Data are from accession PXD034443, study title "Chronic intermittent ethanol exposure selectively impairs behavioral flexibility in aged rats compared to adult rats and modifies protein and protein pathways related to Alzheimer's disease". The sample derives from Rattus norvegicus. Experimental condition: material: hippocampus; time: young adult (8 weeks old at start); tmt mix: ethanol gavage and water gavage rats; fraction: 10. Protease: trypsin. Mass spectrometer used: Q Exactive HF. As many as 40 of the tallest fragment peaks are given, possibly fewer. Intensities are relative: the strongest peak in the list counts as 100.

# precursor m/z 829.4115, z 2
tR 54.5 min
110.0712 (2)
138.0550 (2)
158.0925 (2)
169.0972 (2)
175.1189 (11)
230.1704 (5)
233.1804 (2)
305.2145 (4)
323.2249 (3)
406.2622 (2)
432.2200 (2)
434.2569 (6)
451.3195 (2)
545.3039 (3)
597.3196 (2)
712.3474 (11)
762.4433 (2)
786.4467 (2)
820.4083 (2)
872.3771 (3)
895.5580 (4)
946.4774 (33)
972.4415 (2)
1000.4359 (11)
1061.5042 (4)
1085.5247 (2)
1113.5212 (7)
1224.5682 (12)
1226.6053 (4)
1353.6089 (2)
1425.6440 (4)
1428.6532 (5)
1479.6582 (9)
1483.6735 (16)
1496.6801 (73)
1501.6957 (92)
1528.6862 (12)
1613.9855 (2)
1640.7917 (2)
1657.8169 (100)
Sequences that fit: {"[TMTpro]-EYDC[Carbamidomethyl]QILQER": "99%"}
Modifications: a TMTpro tag on the N-terminus and carbamidomethylation on C4; Formula: C64[13C]7H113N17[15N]2O24S; Matched intensity: 48%; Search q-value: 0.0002; Source protein: Janus kinase and microtubule interacting protein 2 (Jakmip2, A0A0G2JT21); Observed mass: 1656.808 Da
What each peak is: 158.0925 y1-NH3, 175.1189 y1, 305.2145 intact tag, 406.2622 a1, 432.2200 y3, 434.2569 b1, 545.3039 y4, 597.3196 b2, 712.3474 b3, 786.4467 y6, 820.4083 parent-H2O++, 872.3771 b4, 946.4774 y7, 972.4415 a5, 1000.4359 b5, 1061.5042 y8, 1085.5247 a6, 1113.5212 b6, 1224.5682 y9, 1226.6053 b7, 1657.8169 parent